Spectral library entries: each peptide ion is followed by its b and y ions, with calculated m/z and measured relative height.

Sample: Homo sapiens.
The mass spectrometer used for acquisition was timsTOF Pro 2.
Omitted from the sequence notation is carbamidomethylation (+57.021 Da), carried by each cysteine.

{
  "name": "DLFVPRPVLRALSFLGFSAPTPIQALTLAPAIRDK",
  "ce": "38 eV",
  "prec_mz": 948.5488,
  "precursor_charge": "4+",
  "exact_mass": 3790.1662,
  "masses": [699.415, 770.452, 883.536, 965.059, 984.584, 1044.094, 1404.302],
  "heights": [66, 46, 100, 44, 56, 63, 49],
  "ann": ["y6", "y7", "y8", "b17 2+", "y9", "b19 2+", "b26 2+"]
}

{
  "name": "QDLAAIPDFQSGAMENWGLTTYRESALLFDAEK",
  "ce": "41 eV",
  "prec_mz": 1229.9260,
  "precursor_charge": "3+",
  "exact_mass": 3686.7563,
  "masses": [428.214, 499.251, 609.288, 612.335, 722.372, 824.415, 906.493, 1000.510, 1187.573, 1295.118, 1538.721, 1540.245, 1595.264, 1630.782],
  "heights": [25, 39, 21, 100, 42, 26, 21, 32, 33, 24, 20, 5, 24, 40],
  "ann": ["b4", "b5", "y5", "b6", "y6", "b8", "y8", "y17 2+", "y20 2+", "y23 2+", "y27 2+", "b28 2+", "y28 2+", "y29 2+"]
}

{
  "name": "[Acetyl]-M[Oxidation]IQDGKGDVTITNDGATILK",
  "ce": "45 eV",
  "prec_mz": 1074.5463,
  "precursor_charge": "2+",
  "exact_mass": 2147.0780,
  "masses": [260.197, 474.329, 545.366, 602.387, 717.414, 731.339, 788.361, 831.457, 903.388, 932.505, 1002.456, 1045.589, 1103.504, 1146.636, 1216.588, 1245.705, 1317.635, 1417.753, 1603.727],
  "heights": [55, 80, 57, 35, 65, 34, 100, 57, 91, 83, 38, 63, 59, 63, 37, 33, 36, 41, 25],
  "ann": ["y2", "y4", "y5", "y6", "y7", "b6", "b7", "y8", "b8", "y9", "b9", "y10", "b10", "y11", "b11", "y12", "b12", "y14", "b15"]
}

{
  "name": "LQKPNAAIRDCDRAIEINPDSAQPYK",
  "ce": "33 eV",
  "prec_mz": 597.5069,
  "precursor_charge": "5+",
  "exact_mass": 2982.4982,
  "masses": [242.150, 310.176, 407.229, 453.222, 535.287, 606.325, 687.849, 691.846, 693.357, 801.418, 805.415, 808.384, 861.957, 905.436, 926.478, 983.020, 996.460, 1019.479, 1189.598],
  "heights": [36, 45, 100, 66, 36, 49, 45, 38, 38, 6, 32, 31, 30, 61, 27, 20, 22, 17, 21],
  "ann": ["b2", "y2", "y3", "y8 2+", "y4", "y5", "y12 2+", "b12 2+", "y6", "y14 2+", "b14 2+", "y7", "b15 2+", "y8", "b16 2+", "b17 2+", "y17 2+", "y9", "b21 2+"]
}